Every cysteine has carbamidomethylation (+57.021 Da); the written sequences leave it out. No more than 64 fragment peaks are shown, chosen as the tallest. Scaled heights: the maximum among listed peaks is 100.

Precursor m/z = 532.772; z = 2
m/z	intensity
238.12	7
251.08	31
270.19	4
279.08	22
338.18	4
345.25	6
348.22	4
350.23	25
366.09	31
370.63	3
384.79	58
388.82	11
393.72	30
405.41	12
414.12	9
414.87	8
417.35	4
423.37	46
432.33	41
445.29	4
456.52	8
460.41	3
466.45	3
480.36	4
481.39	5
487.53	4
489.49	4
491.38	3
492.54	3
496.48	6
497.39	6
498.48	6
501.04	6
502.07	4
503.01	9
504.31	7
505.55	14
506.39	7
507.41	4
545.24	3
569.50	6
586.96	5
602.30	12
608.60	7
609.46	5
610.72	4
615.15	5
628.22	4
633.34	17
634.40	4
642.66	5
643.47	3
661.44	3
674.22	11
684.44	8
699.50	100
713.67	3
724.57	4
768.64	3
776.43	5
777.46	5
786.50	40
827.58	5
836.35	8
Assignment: DYSPAVSGLR
ID confidence: high
Modified residues: none
Chemical formula: C46H73N13O16
Calculated mass: 1063.5298 Da
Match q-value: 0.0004
Precursor neutral mass: 1063.529 Da
Peak labels: 251.08 -> a2; 270.19 -> y2-H2O; 279.08 -> b2; 338.18 -> a3; 345.25 -> y3; 348.22 -> b3-H2O; 350.23 -> y7^2; 366.09 -> b3; 393.72 -> y8^2; 432.33 -> y4; 445.29 -> b4-H2O; 602.30 -> y6; 633.34 -> b6; 634.40 -> b6 M+1; 699.50 -> y7; 777.46 -> b8; 786.50 -> y8

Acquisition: Species in the dataset: Mus musculus and Rattus norvegicus. Conditions of this sample: material: brain membrane fraction; treatment: affinity purification with anti-RTN4R; method: Orbitrap Elite, CID top10. Enzyme used for proteolysis: trypsin. MS2 resolution: low (0.5 m/z tolerance).